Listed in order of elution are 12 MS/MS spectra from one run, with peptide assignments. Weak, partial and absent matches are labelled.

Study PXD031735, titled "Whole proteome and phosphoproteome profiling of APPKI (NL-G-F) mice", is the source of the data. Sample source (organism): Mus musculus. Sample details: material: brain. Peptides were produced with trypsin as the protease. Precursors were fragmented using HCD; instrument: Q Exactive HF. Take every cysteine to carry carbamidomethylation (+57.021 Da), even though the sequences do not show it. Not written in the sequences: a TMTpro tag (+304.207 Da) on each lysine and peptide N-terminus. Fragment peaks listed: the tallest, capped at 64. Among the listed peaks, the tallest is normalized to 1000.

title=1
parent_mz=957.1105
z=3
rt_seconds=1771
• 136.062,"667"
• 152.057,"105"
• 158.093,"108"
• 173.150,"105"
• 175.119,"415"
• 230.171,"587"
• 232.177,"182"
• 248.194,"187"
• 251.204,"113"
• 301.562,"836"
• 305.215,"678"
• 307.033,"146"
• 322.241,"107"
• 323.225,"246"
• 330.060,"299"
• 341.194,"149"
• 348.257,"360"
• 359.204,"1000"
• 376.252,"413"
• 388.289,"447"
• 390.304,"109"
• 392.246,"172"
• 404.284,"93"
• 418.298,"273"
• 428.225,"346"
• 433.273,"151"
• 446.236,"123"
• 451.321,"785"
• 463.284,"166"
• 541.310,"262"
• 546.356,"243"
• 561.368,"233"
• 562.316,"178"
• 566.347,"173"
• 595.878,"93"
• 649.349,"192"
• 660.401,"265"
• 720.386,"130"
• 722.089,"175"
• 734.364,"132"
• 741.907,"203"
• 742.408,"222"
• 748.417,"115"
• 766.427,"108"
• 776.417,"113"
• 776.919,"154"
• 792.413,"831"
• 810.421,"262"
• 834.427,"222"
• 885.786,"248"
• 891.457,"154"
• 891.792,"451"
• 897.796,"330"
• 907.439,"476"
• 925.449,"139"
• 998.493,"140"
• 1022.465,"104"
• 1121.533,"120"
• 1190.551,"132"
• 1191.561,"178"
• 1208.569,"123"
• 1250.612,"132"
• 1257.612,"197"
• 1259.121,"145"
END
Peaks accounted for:
| m/z | ion |
|---|---|
| 175.119 | y1 |
| 359.204 | y3 |
| 376.252 | b1 |
| 433.273 | b2 |
| 562.316 | b3 |
| 649.349 | b4 |
| 720.386 | b5 |
| 834.427 | b6 |
| 741.907 | b9^2 |
| 158.093 | y1-NH3 |
| 341.194 | y3-H2O |
| 428.225 | y4-H3PO4 |
| 541.310 | y5-H3PO4 |
| 792.413 | y7-H3PO4 |
| 907.439 | y8-H3PO4 |
| 1022.465 | y9-H3PO4 |
| 1121.533 | y10-H3PO4 |
| 776.417 | b10-H3PO4^2 |
| 348.257 | a1 |
| 305.215 | whole tag |
| 742.408 | b9^2+i |
| 776.919 | b10-H3PO4^2+i |
Best hit: AGESANTKDS(ph)VDDNHLS(ph)PSR picked at isotope +1 - 75%; or AGESANT(ph)KDSVDDNHLS(ph)PSR picked at isotope +1 - 20%
The peaks do not settle the modification site.
Organism: Mus musculus
Observed mass: 2868.310 Da (M+1 peak)

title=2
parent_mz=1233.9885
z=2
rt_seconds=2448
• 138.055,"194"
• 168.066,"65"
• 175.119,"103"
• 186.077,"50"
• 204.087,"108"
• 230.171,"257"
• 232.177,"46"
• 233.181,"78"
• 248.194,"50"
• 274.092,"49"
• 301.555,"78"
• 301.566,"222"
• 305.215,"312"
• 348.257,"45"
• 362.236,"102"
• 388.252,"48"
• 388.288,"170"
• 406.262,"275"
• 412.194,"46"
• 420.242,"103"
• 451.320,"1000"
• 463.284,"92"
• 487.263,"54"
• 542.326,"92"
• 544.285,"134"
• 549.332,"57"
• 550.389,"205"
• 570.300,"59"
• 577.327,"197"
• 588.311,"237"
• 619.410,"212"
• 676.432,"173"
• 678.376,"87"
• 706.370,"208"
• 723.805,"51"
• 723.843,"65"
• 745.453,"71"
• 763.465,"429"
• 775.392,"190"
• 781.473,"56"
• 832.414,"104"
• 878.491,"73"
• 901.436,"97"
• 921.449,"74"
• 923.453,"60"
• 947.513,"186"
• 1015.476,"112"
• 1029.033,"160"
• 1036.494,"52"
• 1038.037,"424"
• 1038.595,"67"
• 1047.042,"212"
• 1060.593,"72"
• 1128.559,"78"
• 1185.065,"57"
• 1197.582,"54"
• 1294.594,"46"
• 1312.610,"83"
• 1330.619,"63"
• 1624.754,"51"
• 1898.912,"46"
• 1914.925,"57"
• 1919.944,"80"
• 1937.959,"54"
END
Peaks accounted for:
| m/z | ion |
|---|---|
| 451.320 | y1 |
| 550.389 | y2 |
| 406.262 | b1 |
| 463.284 | b2 |
| 577.327 | b3 |
| 706.370 | b4 |
| 619.410 | y3-H3PO4 |
| 676.432 | y4-H3PO4 |
| 763.465 | y5-H3PO4 |
| 878.491 | y6-H3PO4 |
| 775.392 | b5-H3PO4 |
| 832.414 | b6-H3PO4 |
| 549.332 | a3 |
| 678.376 | a4 |
| 305.215 | whole tag |
Best hit: TGNES(ph)GS(ph)NLS(ph)DSGS(ph)VK - 98%
Molecular formula: C75[13C]14H153N21[15N]4O47P4
Observed mass: 2465.962 Da

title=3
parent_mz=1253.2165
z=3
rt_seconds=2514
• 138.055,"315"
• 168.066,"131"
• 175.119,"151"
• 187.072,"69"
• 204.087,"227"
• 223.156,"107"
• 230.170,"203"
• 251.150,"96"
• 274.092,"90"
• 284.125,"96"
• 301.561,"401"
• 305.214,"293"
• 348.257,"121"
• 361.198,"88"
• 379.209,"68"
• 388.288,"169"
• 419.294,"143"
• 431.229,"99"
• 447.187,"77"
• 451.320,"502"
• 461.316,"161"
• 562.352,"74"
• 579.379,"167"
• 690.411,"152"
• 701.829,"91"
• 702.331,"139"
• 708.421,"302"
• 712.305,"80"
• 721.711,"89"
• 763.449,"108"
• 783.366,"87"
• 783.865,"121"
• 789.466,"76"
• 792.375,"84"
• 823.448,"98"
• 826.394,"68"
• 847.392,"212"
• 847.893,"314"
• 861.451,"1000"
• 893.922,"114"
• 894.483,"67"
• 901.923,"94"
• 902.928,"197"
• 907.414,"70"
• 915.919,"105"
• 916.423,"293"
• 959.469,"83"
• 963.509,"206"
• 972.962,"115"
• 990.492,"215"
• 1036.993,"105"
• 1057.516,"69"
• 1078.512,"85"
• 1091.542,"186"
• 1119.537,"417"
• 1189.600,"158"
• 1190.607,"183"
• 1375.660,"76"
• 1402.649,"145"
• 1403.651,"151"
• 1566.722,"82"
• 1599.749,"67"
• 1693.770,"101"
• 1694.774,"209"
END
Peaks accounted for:
| m/z | ion |
|---|---|
| 451.320 | y1 |
| 579.379 | y2 |
| 708.421 | y3 |
| 823.448 | y4 |
| 894.483 | y5 |
| 461.316 | b1 |
| 861.451 | b7 |
| 431.229 | b7^2 |
| 990.492 | b8 |
| 1119.537 | b9 |
| 1402.649 | b12 |
| 701.829 | b12^2 |
| 783.366 | b13^2 |
| 1693.770 | b14 |
| 847.392 | b14^2 |
| 915.919 | b15^2 |
| 562.352 | y2-NH3 |
| 690.411 | y3-H2O |
| 963.509 | y6-H3PO4 |
| 1189.600 | y8-H3PO4 |
| 907.414 | b15-NH3^2 |
| 1078.512 | b18-NH3^2 |
| 1091.542 | a9 |
| 187.072 | int(GE) |
| 223.156 | int(HI-CO) |
| 251.150 | int(HI) |
| 284.125 | int(EPG) |
| 379.209 | int(QHI) |
| 447.187 | int(PGEY) |
| 712.305 | int(PGEYQH) |
| 305.214 | whole tag |
| 702.331 | b12^2+i |
| 783.865 | b13^2+i |
| 847.893 | b14^2+i |
| 916.423 | b15^2+i |
| 1190.607 | y8-H3PO4+i |
| 1403.651 | b12+i |
| 1694.774 | b14+i |
Best hit: RGGGGGDEEPGEYQHIQTES(ph)PES(ph)ADEQK picked at isotope +2 - 80%; or RGGGGGDEEPGEYQHIQT(ph)ESPES(ph)ADEQK picked at isotope +2 - 15%
The peaks do not settle the modification site.
Organism: Mus musculus
Observed mass: 3756.628 Da (M+2 peak)

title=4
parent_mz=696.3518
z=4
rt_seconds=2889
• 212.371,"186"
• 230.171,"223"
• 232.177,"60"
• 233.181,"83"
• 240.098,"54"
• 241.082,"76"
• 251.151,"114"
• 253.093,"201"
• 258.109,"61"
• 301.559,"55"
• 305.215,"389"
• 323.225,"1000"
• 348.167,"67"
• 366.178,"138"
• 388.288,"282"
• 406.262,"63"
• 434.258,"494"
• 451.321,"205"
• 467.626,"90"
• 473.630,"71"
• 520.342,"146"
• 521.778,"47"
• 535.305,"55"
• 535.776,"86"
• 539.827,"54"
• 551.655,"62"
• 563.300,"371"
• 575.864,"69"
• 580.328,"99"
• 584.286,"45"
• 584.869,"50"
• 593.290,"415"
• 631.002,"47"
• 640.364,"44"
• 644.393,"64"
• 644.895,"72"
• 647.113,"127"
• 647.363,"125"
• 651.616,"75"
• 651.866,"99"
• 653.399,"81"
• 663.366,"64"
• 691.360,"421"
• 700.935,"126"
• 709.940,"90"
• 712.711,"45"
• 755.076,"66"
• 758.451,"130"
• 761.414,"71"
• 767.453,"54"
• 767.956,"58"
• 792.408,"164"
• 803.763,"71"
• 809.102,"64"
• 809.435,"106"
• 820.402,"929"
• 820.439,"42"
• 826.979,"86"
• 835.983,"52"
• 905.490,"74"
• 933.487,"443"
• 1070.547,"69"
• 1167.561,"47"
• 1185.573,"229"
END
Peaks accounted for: nothing assigned
Best hit: none found
Observed mass: 2781.378 Da

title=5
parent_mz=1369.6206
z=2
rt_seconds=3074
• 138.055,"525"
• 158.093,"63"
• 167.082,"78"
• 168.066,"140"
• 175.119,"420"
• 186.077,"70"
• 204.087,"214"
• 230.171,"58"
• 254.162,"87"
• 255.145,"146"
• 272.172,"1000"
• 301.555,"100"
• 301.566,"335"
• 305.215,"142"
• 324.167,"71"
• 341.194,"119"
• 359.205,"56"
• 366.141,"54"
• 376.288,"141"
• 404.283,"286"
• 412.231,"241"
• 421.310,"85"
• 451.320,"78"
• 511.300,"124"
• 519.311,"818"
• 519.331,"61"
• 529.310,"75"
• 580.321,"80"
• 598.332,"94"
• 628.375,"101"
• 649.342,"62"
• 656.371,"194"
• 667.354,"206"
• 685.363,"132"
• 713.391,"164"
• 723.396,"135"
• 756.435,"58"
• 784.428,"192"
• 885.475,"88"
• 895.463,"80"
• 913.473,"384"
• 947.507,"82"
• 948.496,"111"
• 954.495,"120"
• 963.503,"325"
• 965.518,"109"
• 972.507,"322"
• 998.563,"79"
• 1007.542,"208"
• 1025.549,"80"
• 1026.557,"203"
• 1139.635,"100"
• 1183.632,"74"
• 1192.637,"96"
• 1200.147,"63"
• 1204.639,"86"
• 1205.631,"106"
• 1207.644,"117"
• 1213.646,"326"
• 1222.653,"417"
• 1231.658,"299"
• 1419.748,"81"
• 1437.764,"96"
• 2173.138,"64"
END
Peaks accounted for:
| m/z | ion |
|---|---|
| 175.119 | y1 |
| 272.172 | y2 |
| 404.283 | b1 |
| 519.311 | b2 |
| 656.371 | b3 |
| 713.391 | b4 |
| 784.428 | b5 |
| 913.473 | b6 |
| 1026.557 | b7 |
| 1139.635 | b8 |
| 158.093 | y1-NH3 |
| 254.162 | y2-H2O |
| 255.145 | y2-NH3 |
| 341.194 | y3-H3PO4 |
| 412.231 | y4-H3PO4 |
| 511.300 | y5-H3PO4 |
| 598.332 | y6-H3PO4 |
| 685.363 | y7-H3PO4 |
| 1025.549 | y10-H3PO4 |
| 895.463 | b6-H2O |
| 376.288 | a1 |
| 628.375 | a3 |
| 756.435 | a5 |
| 885.475 | a6 |
| 998.563 | a7 |
| 305.215 | whole tag |
Best hit: VDHGAEIIT(ph)QS(ph)PSRSSVAS(ph)PR - 55%; or VDHGAEIITQS(ph)PS(ph)RSSVAS(ph)PR - 25%; or VDHGAEIIT(ph)QSPS(ph)RSSVAS(ph)PR - 5%
The peaks do not settle the modification site.
Organism: Mus musculus
Observed mass: 2737.227 Da

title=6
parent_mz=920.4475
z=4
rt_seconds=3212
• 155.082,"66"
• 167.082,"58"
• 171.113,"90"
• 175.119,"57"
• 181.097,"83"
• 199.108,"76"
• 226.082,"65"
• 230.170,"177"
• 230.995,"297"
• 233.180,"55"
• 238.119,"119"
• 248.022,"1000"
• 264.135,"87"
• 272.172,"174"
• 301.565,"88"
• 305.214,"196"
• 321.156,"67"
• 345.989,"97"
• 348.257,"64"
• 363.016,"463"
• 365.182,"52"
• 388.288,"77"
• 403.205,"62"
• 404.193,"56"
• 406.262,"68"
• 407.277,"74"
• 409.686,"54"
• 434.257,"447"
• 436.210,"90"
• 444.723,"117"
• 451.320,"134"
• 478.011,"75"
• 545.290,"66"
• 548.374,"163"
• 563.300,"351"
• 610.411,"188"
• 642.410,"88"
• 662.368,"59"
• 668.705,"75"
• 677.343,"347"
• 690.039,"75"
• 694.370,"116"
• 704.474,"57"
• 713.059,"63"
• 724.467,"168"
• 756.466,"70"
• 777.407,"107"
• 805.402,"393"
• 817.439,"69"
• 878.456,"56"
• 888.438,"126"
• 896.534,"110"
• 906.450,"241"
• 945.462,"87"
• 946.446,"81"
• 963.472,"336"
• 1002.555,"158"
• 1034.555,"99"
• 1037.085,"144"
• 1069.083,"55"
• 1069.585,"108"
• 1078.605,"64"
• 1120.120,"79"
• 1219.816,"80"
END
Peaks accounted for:
| m/z | ion |
|---|---|
| 175.119 | y1 |
| 272.172 | y2 |
| 704.474 | y3 |
| 642.410 | y5^2 |
| 756.466 | y7^2 |
| 434.257 | b1 |
| 563.300 | b2 |
| 677.343 | b3 |
| 805.402 | b4 |
| 906.450 | b5 |
| 963.472 | b6 |
| 1219.816 | y5-CH4SO |
| 610.411 | y5-CH4SO^2 |
| 724.467 | y7-CH4SO^2 |
| 1069.083 | y13-H3PO4^2 |
| 545.290 | b2-H2O |
| 888.438 | b5-H2O |
| 945.462 | b6-H2O |
| 946.446 | b6-NH3 |
| 406.262 | a1 |
| 777.407 | a4 |
| 878.456 | a5 |
| 305.214 | whole tag |
| 1069.585 | y13-H3PO4^2+i |
Best hit: EENQTGPTTT(ph)PS(ph)DTQDLDM(ox)KKPR picked at isotope +1 - 45%; or EENQTGPTTT(ph)PSDT(ph)QDLDM(ox)KKPR picked at isotope +1 - 20%; or EENQTGPTT(ph)TPS(ph)DTQDLDM(ox)KKPR picked at isotope +1 - 10%; or EENQTGPT(ph)TTPS(ph)DTQDLDM(ox)KKPR picked at isotope +1 - 5%
The peaks do not settle the modification site.
Observed mass: 3677.761 Da (M+1 peak)

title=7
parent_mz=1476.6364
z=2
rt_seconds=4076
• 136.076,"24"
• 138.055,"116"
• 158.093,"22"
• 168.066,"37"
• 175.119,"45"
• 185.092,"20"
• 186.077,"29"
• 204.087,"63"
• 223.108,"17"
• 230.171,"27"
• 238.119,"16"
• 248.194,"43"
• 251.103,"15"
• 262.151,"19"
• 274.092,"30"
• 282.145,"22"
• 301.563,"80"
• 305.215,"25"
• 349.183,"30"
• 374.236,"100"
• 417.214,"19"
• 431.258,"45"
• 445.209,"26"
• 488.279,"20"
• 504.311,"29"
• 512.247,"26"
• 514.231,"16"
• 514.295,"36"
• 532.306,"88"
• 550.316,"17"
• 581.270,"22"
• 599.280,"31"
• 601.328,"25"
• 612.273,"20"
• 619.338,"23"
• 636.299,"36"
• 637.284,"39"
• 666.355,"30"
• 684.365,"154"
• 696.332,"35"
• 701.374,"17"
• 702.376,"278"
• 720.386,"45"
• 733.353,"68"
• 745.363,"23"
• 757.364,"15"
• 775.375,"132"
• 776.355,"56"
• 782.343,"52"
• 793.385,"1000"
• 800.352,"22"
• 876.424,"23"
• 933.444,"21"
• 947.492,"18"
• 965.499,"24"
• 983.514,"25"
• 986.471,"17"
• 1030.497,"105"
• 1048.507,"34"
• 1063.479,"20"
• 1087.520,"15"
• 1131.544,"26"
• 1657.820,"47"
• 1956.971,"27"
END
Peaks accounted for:
| m/z | ion |
|---|---|
| 175.119 | y1 |
| 262.151 | y2 |
| 349.183 | y3 |
| 512.247 | y4 |
| 599.280 | y5 |
| 696.332 | y6 |
| 793.385 | y7 |
| 550.316 | b3 |
| 158.093 | y1-NH3 |
| 581.270 | y5-H2O |
| 775.375 | y7-H2O |
| 776.355 | y7-NH3 |
| 876.424 | y8-H3PO4 |
| 933.444 | y9-H3PO4 |
| 1030.497 | y10-H3PO4 |
| 1131.544 | y11-H3PO4 |
| 1657.820 | y17-H3PO4 |
| 1956.971 | y20-H3PO4 |
| 431.258 | b2-H2O |
| 532.306 | b3-H2O |
| 619.338 | b4-H3PO4 |
| 800.352 | b5-H3PO4 |
| 185.092 | int(PS) |
| 223.108 | int(SY-CO) |
| 251.103 | int(SY) |
| 282.145 | int(PPS) |
| 445.209 | int(PPSY) |
| 136.076 | imm Y |
| 305.215 | whole tag |
Best hit: SGTS(ph)T(ph)PTTPGSTAITPGT(ph)PPSYSSR - 40%; or SGTST(ph)PT(ph)TPGSTAITPGT(ph)PPSYSSR - 25%; or SGTS(ph)TPT(ph)TPGSTAITPGT(ph)PPSYSSR - 20%
The peaks do not settle the modification site.
Organism: Mus musculus
Observed mass: 2951.258 Da

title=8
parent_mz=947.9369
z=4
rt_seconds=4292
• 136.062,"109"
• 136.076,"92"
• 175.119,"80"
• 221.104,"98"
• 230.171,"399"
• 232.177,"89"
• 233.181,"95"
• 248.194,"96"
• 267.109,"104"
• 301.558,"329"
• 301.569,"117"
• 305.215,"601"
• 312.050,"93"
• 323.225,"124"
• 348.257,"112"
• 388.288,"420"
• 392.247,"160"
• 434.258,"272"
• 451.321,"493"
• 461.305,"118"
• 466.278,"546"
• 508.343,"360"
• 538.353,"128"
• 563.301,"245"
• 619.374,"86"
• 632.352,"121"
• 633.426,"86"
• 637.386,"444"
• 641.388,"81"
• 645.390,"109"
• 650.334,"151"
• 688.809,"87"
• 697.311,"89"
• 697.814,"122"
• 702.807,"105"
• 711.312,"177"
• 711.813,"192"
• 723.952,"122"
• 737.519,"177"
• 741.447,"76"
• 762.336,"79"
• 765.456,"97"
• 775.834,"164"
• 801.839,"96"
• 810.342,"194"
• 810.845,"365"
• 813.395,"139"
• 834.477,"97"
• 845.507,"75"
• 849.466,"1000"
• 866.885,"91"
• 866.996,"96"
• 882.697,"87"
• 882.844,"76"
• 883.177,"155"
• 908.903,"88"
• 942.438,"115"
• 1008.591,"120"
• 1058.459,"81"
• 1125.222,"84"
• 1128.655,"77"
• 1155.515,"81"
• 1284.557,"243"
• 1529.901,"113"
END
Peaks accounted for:
| m/z | ion |
|---|---|
| 451.321 | y1 |
| 508.343 | y2 |
| 637.386 | y3 |
| 849.466 | y5 |
| 641.388 | y6^2 |
| 741.447 | y8^2 |
| 434.258 | b1 |
| 563.301 | b2 |
| 650.334 | b3 |
| 813.395 | b4 |
| 942.438 | b5 |
| 619.374 | y3-H2O |
| 1155.515 | b8-H3PO4 |
| 1284.557 | b9-H3PO4 |
| 711.312 | b10-H3PO4^2 |
| 775.834 | b11-H3PO4^2 |
| 633.426 | int(SLK) |
| 645.390 | int(KPD) |
| 136.076 | imm Y |
| 305.215 | whole tag |
| 711.813 | b10-H3PO4^2+i |
Best hit: EESYES(ph)SGEHESLT(ph)M(ox)ESLKPDEGK picked at isotope +2 - 25%; or EESYESS(ph)GEHESLT(ph)M(ox)ESLKPDEGK picked at isotope +2 - 25%; or EESYES(ph)SGEHES(ph)LTM(ox)ESLKPDEGK picked at isotope +2 - 20%; or EESYESS(ph)GEHES(ph)LTM(ox)ESLKPDEGK picked at isotope +2 - 20%
The peaks do not settle the modification site.
Organism: Mus musculus
Observed mass: 3787.718 Da (M+2 peak)

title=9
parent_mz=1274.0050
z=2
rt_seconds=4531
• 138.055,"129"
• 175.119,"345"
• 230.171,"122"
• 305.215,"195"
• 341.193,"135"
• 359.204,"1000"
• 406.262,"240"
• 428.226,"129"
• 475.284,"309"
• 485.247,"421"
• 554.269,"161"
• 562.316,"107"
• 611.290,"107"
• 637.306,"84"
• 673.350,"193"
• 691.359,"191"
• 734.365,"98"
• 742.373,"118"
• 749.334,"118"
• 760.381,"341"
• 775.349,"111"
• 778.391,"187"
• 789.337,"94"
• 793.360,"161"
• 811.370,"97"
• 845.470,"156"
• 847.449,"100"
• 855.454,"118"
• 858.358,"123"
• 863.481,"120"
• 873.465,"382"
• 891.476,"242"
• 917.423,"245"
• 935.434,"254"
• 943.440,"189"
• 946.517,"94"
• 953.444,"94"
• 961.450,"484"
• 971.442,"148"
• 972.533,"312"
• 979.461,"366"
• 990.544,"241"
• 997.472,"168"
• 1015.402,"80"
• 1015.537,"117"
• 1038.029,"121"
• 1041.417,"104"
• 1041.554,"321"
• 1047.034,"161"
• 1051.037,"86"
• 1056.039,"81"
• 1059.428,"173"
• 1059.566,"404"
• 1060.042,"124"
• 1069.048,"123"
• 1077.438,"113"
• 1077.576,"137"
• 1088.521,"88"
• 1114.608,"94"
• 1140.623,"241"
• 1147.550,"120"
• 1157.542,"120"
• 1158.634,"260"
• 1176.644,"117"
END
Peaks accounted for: nothing assigned
Best hit: no peptide assigned
Observed mass: 2545.995 Da

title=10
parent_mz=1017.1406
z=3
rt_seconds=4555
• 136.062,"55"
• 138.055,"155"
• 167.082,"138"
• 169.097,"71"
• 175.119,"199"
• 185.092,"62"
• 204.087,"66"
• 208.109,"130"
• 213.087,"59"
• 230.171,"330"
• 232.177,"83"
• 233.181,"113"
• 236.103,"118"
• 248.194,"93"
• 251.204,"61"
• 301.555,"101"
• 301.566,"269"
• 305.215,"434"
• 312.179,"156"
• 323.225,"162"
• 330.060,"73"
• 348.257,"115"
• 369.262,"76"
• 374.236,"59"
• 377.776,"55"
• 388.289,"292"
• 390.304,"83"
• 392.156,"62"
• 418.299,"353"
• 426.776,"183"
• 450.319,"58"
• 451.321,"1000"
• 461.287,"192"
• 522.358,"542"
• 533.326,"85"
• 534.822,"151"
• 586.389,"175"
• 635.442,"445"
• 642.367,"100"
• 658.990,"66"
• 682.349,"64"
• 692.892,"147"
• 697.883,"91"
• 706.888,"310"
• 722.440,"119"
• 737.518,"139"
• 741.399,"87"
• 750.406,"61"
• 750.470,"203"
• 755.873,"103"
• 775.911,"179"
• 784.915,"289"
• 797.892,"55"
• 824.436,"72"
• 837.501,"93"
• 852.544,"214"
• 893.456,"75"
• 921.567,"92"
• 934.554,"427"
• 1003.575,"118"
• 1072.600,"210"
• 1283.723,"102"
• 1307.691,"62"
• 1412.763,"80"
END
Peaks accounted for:
| m/z | ion |
|---|---|
| 451.321 | y1 |
| 522.358 | y2 |
| 635.442 | y3 |
| 750.470 | y4 |
| 837.501 | y5 |
| 934.554 | y6 |
| 737.518 | b1 |
| 369.262 | b1^2 |
| 852.544 | b2 |
| 426.776 | b2^2 |
| 755.873 | b7^2 |
| 1003.575 | y7-H3PO4 |
| 921.567 | b3-H3PO4 |
| 461.287 | b3-H3PO4^2 |
| 534.822 | b4-H3PO4^2 |
| 1283.723 | b6-H3PO4 |
| 642.367 | b6-H3PO4^2 |
| 682.349 | b6-H2O^2 |
| 1412.763 | b7-H3PO4 |
| 706.888 | b7-H3PO4^2 |
| 750.406 | b8-H3PO4^2 |
| 167.082 | int(PS-H2O) |
| 185.092 | int(PS) |
| 305.215 | whole tag |
Best hit: KDS(ph)FSQESS(ph)PSS(ph)PSDLAK - 55%; or KDS(ph)FSQESSPS(ph)S(ph)PSDLAK - 35%
The peaks do not settle the modification site.
Organism: Mus musculus
Observed mass: 3048.400 Da

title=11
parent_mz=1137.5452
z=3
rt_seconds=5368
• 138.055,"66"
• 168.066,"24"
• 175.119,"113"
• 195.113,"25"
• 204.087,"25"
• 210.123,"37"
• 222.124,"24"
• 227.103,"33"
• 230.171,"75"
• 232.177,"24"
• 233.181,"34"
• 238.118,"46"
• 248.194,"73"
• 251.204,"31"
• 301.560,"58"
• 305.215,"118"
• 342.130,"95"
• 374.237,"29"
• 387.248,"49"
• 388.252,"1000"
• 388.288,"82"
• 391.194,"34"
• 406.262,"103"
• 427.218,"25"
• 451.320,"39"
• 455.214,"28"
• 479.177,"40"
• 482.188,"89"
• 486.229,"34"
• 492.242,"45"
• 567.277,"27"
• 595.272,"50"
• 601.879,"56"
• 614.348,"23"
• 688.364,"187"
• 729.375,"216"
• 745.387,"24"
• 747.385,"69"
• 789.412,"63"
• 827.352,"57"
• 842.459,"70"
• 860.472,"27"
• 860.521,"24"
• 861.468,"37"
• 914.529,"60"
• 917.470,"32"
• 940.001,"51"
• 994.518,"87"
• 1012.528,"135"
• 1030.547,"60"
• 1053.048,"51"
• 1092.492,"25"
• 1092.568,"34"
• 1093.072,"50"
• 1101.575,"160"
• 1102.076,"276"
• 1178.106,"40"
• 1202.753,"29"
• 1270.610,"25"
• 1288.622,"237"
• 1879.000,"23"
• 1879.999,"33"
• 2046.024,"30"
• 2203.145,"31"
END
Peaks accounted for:
| m/z | ion |
|---|---|
| 175.119 | y1 |
| 391.194 | y3 |
| 492.242 | y4 |
| 688.364 | y6 |
| 789.412 | y7 |
| 1288.622 | y11 |
| 1879.000 | y14 |
| 940.001 | y14^2 |
| 1053.048 | y16^2 |
| 1101.575 | y17^2 |
| 406.262 | b1 |
| 747.385 | b4 |
| 860.472 | b5 |
| 1270.610 | y11-H2O |
| 1092.568 | y17-H2O^2 |
| 614.348 | b3-H2O |
| 729.375 | b4-H2O |
| 842.459 | b5-H2O |
| 342.130 | int(PED) |
| 427.218 | int(Q(deam)TPV) |
| 455.214 | int(PEDI) |
| 914.529 | int(PPEGTK) |
| 305.215 | whole tag |
| 861.468 | b5+i |
| 1093.072 | y17-H2O^2+i |
| 1102.076 | y17^2+i |
| 1879.999 | y14+i |
Best hit: TPEDIS(ph)T(ph)PPEGTKPCLQ(deam)TPVTSER picked at isotope +1 - 75%; or T(ph)PEDIST(ph)PPEGTKPCLQTPVTSER picked at isotope +2 - 10%
Organism: Mus musculus
Observed mass: 3409.614 Da (M+1 peak)

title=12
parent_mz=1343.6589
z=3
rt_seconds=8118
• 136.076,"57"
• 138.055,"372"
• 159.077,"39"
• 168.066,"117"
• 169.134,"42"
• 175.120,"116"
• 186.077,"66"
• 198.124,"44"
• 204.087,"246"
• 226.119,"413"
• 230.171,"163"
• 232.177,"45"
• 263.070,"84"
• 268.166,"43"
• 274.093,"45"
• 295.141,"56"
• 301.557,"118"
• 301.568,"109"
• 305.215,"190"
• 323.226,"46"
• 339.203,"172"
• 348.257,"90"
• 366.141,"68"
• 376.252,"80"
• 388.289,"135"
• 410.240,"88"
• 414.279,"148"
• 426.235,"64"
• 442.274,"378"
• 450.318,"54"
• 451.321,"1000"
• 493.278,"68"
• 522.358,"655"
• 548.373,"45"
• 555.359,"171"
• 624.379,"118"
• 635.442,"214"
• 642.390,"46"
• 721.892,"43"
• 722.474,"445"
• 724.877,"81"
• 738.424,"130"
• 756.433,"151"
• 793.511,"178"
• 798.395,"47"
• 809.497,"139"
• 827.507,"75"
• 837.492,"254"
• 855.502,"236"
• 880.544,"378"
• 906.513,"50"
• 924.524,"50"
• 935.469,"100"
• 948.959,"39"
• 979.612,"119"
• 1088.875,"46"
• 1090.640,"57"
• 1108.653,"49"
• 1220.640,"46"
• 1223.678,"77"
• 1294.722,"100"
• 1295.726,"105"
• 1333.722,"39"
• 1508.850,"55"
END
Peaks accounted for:
| m/z | ion |
|---|---|
| 451.321 | y1 |
| 522.358 | y2 |
| 635.442 | y3 |
| 722.474 | y4 |
| 793.511 | y5 |
| 880.544 | y6 |
| 979.612 | y7 |
| 1108.653 | y8 |
| 1223.678 | y9 |
| 1294.722 | y10 |
| 1508.850 | y12 |
| 442.274 | b1 |
| 555.359 | b2 |
| 642.390 | b3 |
| 756.433 | b4 |
| 855.502 | b5 |
| 1090.640 | y8-H2O |
| 624.379 | b3-H2O |
| 738.424 | b4-H2O |
| 837.492 | b5-H2O |
| 924.524 | b6-H3PO4 |
| 414.279 | a1 |
| 827.507 | a5 |
| 159.077 | int(TG) |
| 198.124 | int(PQ-CO) |
| 226.119 | int(PQ) |
| 263.070 | int(DM(ox)) |
| 339.203 | int(PQL) |
| 410.240 | int(PQLA) |
| 305.215 | whole tag |
| 1295.726 | y10+i |
Best hit: HLSNVS(ph)STGSIDM(ox)VDS(ph)PQLATLADEVSASLAK picked at isotope +1 - 30%; or HLSNVSS(ph)TGSIDM(ox)VDS(ph)PQLATLADEVSASLAK picked at isotope +1 - 20%; or HLSNVSSTGS(ph)IDM(ox)VDS(ph)PQLATLADEVSASLAK picked at isotope +1 - 10%; or HLSNVSST(ph)GSIDM(ox)VDS(ph)PQLATLADEVSASLAK picked at isotope +1 - 10%
The peaks do not settle the modification site.
Observed mass: 4027.955 Da (M+1 peak)